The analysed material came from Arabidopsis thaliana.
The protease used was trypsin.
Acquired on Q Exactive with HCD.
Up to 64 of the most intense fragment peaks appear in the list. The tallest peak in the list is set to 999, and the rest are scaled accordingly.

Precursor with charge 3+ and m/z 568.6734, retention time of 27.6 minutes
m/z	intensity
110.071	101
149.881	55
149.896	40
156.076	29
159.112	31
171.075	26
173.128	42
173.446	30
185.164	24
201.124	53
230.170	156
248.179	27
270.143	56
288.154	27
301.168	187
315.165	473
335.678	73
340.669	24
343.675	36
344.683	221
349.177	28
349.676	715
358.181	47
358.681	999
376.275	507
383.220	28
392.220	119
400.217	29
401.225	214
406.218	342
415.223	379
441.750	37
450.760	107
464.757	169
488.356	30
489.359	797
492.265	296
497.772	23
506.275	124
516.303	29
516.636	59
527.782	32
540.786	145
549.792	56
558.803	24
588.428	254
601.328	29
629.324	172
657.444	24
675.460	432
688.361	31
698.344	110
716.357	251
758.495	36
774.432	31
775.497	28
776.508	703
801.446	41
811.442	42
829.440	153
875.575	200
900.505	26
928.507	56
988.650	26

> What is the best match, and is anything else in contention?
- (+229.16)-FDHSLVTSVLK(+229.16) (0.99)

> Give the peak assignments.
b4^2+: 358.68
y2: 489.36
b4-H2O^2+: 349.68
y5: 776.51
y1: 376.28
b3^2+: 315.17
y4: 675.46
b5^2+: 415.22
b5-H2O^2+: 406.22
b2: 492.27
y3: 588.43
b4: 716.36
y6: 875.58
b3: 629.32
b6^2+: 464.76
whole tag: 230.17
b5: 829.44
b7-H2O^2+: 506.28
b4-H2O: 698.34
immonium H: 110.07
internal-VTS-H2O: 270.14
b8-H2O^2+: 549.79
b6: 928.51
internal-SL: 201.12
internal-SL-CO: 173.13
a5: 801.45
y5-H2O: 758.50
a4: 688.36
a3: 601.33
internal-VTS: 288.15
y7: 988.65
y4-H2O: 657.44
b8^2+: 558.80

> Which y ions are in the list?
y1, y2, y3, y4, y5, y6 and y7.

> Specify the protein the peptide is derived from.
Catalytic/ hydrolase (At2g35440, Q682E0), residues 118 to 128; the same sequence is also encoded elsewhere (other genes: 4).